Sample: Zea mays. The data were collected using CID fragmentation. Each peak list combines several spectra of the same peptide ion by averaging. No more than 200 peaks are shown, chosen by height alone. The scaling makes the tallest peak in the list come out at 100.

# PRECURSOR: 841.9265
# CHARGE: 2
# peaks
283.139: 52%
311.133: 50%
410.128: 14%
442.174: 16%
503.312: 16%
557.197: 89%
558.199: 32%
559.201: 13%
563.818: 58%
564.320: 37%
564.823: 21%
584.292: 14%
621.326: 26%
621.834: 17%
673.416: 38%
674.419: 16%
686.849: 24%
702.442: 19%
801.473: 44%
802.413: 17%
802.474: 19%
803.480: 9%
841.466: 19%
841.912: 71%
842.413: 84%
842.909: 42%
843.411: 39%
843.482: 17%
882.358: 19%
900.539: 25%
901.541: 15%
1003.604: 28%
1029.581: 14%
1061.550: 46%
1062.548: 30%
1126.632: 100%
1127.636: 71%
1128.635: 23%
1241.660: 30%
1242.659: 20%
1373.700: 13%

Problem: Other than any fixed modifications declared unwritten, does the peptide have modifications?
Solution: The answer is no.

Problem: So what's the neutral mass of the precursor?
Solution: The m/z less the proton mass (1.00728), all multiplied by 2, is 1681.838 Da.

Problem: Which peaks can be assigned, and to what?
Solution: 283.139 a2, 311.133 b2, 410.128 int YMD, 442.174 b3, 503.312 y5, 557.197 b4, 558.199 b4 13C, 559.201 b4 13C2, 563.818 y11++, 564.320 y11++ 13C, 564.823 y11++ 13C2, 621.326 y12++, 621.834 y12++ 13C, 673.416 y7, 674.419 y7 13C, 686.849 y13++, 801.473 y8, 802.474 y8 13C, 803.480 y8 13C2, 841.912 parent++, 842.413 parent++ 13C, 842.909 parent++ 13C2, 843.411 parent++ 13C3, 882.358 b7, 900.539 y9, 901.541 y9 13C, 1029.581 y10, 1126.632 y11, 1127.636 y11 13C, 1128.635 y11 13C2, 1241.660 y12, 1242.659 y12 13C

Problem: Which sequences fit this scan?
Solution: FYMDPEVQGILTAAK
Chance of being right: 0.99

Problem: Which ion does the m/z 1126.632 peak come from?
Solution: m/z 1126.632 is assigned as y11, that is, the last 11 residues (PEVQGILTAAK), charge 1+.